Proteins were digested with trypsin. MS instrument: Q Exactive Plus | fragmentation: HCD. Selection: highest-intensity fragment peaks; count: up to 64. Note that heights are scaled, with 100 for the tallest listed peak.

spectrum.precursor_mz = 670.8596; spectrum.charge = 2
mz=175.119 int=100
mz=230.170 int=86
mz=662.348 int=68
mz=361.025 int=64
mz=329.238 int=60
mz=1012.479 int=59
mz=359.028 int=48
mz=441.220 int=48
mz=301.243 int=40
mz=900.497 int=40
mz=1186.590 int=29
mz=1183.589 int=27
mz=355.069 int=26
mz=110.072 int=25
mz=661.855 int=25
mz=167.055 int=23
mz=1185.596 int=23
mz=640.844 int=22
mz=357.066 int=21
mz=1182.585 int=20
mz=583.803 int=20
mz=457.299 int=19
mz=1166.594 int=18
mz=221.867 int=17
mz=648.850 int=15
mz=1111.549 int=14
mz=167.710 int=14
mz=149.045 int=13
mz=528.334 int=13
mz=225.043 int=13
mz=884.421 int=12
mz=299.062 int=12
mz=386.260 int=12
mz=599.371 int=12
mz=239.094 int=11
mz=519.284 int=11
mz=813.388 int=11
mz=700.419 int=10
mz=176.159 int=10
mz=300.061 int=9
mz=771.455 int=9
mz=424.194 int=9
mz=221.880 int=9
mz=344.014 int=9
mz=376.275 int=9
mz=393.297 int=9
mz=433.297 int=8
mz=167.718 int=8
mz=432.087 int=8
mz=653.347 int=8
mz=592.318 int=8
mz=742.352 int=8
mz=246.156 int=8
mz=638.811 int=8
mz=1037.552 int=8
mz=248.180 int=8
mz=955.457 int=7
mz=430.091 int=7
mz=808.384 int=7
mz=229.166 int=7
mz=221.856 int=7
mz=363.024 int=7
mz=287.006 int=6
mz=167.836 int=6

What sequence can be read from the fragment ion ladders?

Precursor (2+) at m/z 670.8596: neutral mass 1339.705 Da.

y series | from C-terminus | start H2O + H+ (19.018):
y1 175.119: +156.101 = R
y3 441.220: +266.101 = tentatively E + H, order unknown
y 742.352: +301.132 = residues left unassigned
y 813.388: +71.036 = A
y 884.421: +71.033 = A
y 955.457: +71.036 = A
y 1012.479: +57.022 = G
Interval from the last y ion to the full peptide (MH+): 328.23 = V with the terminal +229.16

Start at 1.007 (a proton) and follow the b series from the N-terminus:
b1 329.238: +328.231 = V with the terminal +229.16
b2 386.260: +57.022 = G
b3 457.299: +71.039 = A
b4 528.334: +71.035 = A
b5 599.371: +71.037 = A
b6 700.419: +101.048 = T
b7 771.455: +71.036 = A
b8 900.497: +129.042 = E
b9 1037.552: +137.055 = H
b10 1166.594: +129.042 = E
Difference between MH+ less water and the last b ion: 156.11 = R

The matched sequence, [+229.1629]-VGAAATAEHER, has a theoretical mass of 1339.705 Da.

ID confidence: confident
Explained peaks:
175.119	y1 +R
441.220	y3 +HE
742.352	y6 +TAE
813.388	y7 +A
884.421	y8 +A
955.457	y9 +A
1012.479	y10 +G
329.238	b1 +[+229.1629]-V
386.260	b2 +G
457.299	b3 +A
528.334	b4 +A
599.371	b5 +A
700.419	b6 +T
771.455	b7 +A
900.497	b8 +E
1037.552	b9 +H
519.284	b9++
1166.594	b10 +E
583.803	b10++
424.194	y3-NH3
301.243	a1
661.855	parent-H2O++
662.348	parent-NH3++
110.072	imm H
230.170	whole tag